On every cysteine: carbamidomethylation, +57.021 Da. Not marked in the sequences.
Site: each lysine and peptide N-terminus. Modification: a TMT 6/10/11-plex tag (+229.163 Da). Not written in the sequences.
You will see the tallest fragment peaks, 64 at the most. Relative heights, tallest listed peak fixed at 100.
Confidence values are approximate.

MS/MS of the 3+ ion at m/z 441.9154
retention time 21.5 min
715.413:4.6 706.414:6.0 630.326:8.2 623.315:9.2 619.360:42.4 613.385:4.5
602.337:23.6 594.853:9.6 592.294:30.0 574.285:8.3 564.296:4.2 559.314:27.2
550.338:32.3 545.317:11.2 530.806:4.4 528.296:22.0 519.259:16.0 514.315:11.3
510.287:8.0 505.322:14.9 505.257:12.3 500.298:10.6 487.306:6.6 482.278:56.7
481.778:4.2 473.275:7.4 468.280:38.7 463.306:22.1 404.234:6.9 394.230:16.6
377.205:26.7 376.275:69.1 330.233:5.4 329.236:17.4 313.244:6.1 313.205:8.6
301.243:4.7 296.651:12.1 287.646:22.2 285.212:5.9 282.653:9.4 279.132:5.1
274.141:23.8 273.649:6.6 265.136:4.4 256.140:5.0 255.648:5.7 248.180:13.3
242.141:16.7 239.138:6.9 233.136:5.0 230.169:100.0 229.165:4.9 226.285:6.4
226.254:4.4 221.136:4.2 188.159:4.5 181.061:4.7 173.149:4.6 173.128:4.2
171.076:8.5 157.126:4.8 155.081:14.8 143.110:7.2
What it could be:
* M(ox)QSLNEK (confidence 0.99)
Mods: oxidation on M1
Chemical formula: C50[13C]8H100N12[15N]2O18S
Error: -2.0 ppm
Explained intensity: 38%
Backbone bonds with an ion: 5 of 6
Protein: Isoform 4 of Inhibitor of nuclear factor kappa-B kinase-interacting protein (IKBIP, Q70UQ0-4)
Protein positions: 145-151
Measured neutral mass: 1322.724 Da
Ions assigned:
ion	m/z
y1 +K	376.275
y2 +E	505.322
y3 +N	619.360
b1 +M(ox)	377.205
b3 +QS	592.294
y2-H2O	487.306
y3-NH3	602.337
y4-NH3	715.413
b3-CH4SO	528.296
b3-H2O	574.285
a3	564.296
intact tag	230.169

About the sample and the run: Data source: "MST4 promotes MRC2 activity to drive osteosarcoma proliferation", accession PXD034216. This one is from Homo sapiens. Peptides were generated by digestion with trypsin. Spectra from Orbitrap Fusion, fragmentation method HCD.